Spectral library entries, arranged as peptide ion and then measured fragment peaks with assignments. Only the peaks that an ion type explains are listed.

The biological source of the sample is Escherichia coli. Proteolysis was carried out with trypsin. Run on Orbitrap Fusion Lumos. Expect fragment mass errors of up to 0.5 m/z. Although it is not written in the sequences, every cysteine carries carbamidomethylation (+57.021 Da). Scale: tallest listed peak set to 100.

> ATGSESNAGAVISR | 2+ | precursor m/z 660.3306
145.11 36 a2
155.04 28 b2-H2O
157.05 19 y1-H2O
158.09 23 y1-NH3
173.06 40 b2
175.11 72 y1
212.09 38 b3-H2O
244.10 25 y2-H2O
262.09 24 y2
299.07 19 b4-H2O
375.16 40 y3
474.21 29 y4
545.33 21 y5
602.32 100 y6
603.21 42 y6 M+1
673.35 66 y7
674.47 22 y7 M+1
787.48 38 y8
874.35 86 y9
875.28 28 y9 M+1
1003.41 23 y10
1147.58 52 y12
1148.48 28 y12 M+1
Est. probability: 99%

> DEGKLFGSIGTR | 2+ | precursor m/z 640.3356
120.12 17 immonium F
157.10 7 y1-H2O
158.07 13 y1-NH3
175.10 45 y1
217.07 24 a2
245.08 15 b2
316.12 13 y3-NH3
333.21 10 y3
369.17 7 y7^2
412.19 11 b4-H2O
428.15 9 y4-H2O
429.25 10 y4-NH3
430.26 10 b4
446.22 11 y4
525.26 14 b5-H2O
543.25 22 b5
590.32 54 y6
737.42 100 y7
738.36 30 y7 M+1
850.45 95 y8
1035.58 9 y10
Est. probability: 99%